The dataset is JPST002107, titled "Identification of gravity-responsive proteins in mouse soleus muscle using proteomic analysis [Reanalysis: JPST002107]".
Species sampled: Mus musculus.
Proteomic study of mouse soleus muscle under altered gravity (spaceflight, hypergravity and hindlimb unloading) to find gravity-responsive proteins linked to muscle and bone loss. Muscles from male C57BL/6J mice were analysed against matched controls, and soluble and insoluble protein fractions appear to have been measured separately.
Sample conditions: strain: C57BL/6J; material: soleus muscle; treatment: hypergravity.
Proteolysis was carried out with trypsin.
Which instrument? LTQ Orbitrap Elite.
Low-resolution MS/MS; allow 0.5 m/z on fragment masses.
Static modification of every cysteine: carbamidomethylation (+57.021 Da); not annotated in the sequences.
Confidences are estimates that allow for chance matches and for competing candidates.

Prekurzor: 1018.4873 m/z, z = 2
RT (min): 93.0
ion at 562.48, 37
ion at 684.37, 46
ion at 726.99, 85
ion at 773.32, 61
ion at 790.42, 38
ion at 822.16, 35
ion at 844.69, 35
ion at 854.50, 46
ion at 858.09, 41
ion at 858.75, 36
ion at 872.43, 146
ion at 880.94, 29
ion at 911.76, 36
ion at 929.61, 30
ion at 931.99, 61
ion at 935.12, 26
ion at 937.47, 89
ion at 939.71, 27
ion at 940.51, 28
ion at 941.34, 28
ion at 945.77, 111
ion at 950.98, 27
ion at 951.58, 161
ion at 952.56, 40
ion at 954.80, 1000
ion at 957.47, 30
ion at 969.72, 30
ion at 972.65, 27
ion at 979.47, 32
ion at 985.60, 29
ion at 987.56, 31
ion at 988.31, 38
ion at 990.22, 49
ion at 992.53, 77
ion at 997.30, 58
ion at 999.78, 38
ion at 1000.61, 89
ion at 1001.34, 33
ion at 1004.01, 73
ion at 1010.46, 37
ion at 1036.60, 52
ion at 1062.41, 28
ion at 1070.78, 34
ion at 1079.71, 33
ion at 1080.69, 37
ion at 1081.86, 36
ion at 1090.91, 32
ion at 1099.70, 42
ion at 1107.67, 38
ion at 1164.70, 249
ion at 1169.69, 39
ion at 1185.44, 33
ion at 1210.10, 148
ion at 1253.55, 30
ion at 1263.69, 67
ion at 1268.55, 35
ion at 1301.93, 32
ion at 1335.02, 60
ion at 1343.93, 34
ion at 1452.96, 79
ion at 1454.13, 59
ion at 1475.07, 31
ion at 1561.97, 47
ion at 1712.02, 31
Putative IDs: unidentified
Precursor neutral mass: 2034.960 Da